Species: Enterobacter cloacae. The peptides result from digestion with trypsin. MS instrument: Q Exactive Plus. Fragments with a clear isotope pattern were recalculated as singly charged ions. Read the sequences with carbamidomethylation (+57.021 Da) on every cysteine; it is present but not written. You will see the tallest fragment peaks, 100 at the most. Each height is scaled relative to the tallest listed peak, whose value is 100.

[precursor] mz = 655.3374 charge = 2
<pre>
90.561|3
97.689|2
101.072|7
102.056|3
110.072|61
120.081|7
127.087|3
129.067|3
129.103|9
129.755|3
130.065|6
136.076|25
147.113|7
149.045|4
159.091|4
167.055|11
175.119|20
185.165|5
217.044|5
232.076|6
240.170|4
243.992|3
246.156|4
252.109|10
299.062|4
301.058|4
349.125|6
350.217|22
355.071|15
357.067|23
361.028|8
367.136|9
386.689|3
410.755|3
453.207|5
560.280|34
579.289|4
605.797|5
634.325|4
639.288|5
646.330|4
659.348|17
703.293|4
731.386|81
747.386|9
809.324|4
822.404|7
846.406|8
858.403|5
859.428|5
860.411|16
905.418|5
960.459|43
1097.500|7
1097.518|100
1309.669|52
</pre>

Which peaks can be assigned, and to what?
110.072 is imm(H); 175.119 is y1; 185.165 is a2; 252.109 is int(HN); 350.217 is b3; 367.136 is int(HND); 579.289 is b5; 605.797 is y11 2+; 634.325 is y6; 646.330 is parent-H2O 2+; 731.386 is y7; 747.386 is b7; 846.406 is y8; 960.459 is y9; 1097.518 is y10; 1309.669 is parent

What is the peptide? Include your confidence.
#1 VLHNDPATGVMR (confidence 99%)

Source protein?
Urocanate hydratase (hutU, A0A427KSE8), residues 520 to 531; number of other genes with the same peptide: 1.

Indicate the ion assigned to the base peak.
Peak m/z 1097.518 -> y10: the last 10 residues (HNDPATGVMR), charge 1+.

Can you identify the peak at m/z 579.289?
At m/z 579.289 the ion is b5, which denotes the first 5 residues (VLHND), charge 1+.